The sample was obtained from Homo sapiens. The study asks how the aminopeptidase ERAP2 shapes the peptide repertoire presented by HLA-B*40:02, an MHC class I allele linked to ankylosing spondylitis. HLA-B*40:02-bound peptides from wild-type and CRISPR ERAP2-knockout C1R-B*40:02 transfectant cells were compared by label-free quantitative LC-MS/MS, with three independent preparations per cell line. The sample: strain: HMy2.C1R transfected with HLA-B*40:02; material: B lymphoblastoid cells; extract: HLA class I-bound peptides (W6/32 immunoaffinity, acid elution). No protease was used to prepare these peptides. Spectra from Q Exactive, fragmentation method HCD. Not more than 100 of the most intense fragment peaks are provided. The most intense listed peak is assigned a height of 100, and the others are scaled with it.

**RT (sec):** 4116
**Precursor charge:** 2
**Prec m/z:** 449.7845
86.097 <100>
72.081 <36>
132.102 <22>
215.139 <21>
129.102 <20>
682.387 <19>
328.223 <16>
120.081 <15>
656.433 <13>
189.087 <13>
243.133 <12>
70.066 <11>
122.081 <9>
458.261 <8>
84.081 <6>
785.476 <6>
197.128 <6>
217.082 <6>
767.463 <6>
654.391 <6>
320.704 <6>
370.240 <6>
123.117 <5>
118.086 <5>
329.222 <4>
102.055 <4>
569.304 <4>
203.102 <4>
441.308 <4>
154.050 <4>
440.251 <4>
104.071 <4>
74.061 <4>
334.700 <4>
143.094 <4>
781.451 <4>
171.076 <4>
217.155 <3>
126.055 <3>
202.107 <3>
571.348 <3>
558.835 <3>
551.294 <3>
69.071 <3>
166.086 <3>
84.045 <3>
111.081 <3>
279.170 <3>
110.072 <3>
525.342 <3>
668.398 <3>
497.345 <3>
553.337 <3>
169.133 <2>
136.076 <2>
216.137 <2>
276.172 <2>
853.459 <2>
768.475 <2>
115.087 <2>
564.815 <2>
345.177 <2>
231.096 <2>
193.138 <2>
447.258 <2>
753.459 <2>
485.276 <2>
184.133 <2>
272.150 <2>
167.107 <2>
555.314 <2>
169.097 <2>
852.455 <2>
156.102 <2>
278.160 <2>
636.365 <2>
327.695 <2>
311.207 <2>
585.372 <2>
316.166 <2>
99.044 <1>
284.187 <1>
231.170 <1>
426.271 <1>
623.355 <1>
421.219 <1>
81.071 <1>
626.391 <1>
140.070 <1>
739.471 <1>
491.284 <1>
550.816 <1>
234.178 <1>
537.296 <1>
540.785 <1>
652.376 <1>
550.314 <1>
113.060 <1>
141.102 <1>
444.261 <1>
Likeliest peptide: IESKLPVI 0.50; alternatively IESKLPVL 0.50
These differ only by I and L, which have the same mass.
Neutral mass: 897.554 Da
Annotated peaks (top candidate): y(1)+ (132.102), y(2)+ (231.170), y(3)+ (328.223), y(4)+ (441.308), y(6)+ (656.433), y(7)+ (785.476), b(2)+ (243.133), b(4)+ (458.261), b(5)+ (571.348), b(6)+ (668.398), b(6)++ (334.700), b(7)+ (767.463), b(4)-H2O+ (440.251), b(5)-H2O+ (553.337), a(2)+ (215.139), a(7)+ (739.471), int. PV-CO (169.133), int. ES-CO (189.087), int. PV (197.128), int. ES (217.082), int. ESK (345.177), int. SKLP (426.271), Imm-P (70.066), Imm-V (72.081), Imm-E-H2O (84.045), Imm-K-NH3 (84.081), Imm-L/I (86.097), Imm-E (102.055)